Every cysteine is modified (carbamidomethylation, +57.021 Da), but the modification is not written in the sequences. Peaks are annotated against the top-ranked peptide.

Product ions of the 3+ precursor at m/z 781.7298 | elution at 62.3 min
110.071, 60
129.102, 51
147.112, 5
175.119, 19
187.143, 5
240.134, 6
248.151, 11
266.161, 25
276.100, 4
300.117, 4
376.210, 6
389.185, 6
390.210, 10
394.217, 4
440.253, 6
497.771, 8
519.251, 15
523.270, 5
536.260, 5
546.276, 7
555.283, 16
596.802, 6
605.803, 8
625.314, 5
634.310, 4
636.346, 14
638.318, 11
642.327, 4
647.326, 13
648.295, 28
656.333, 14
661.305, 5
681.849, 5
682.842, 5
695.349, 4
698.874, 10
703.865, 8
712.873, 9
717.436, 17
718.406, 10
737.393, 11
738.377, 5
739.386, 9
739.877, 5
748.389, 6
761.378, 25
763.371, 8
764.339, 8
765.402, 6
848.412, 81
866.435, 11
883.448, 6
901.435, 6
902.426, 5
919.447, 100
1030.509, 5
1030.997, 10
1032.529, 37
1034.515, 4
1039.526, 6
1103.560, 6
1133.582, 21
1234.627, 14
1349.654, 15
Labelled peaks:
175.119  y1
390.210  y3
519.251  y4
648.295  y5
761.378  y6
848.412  y7
919.447  y8
1032.529  y9
1133.582  y10
1234.627  y11
1349.654  y12
739.386  y13++
1039.526  y18++
1103.560  y19++
266.161  b2
394.217  b3
523.270  b4
636.346  b5
737.393  b6
866.435  b7
497.771  b8++
555.283  b9++
605.803  b10++
656.333  b11++
712.873  b12++
748.389  b13++
901.435  y8-H2O
902.426  y8-NH3
1030.509  y18-H2O++
1030.997  y18-NH3++
248.151  b2-H2O
376.210  b3-H2O
546.276  b9-H2O++
596.802  b10-H2O++
647.326  b11-H2O++
703.865  b12-H2O++
739.877  b13-NH3++
110.071  imm H
Call: HKQELTEKDTTIASLEETNR
Match confidence: firm
Calculated mass: 2342.1714 Da
Precursor error: -1.6 ppm
Intensity explained: 76%
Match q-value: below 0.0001
Stretches of unproven order: T18-N19

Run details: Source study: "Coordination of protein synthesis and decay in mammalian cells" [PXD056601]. The specimen is from Mus musculus. Proteins were subjected to digestion with trypsin. Note that the data were acquired on Orbitrap Exploris 480 with HCD fragmentation.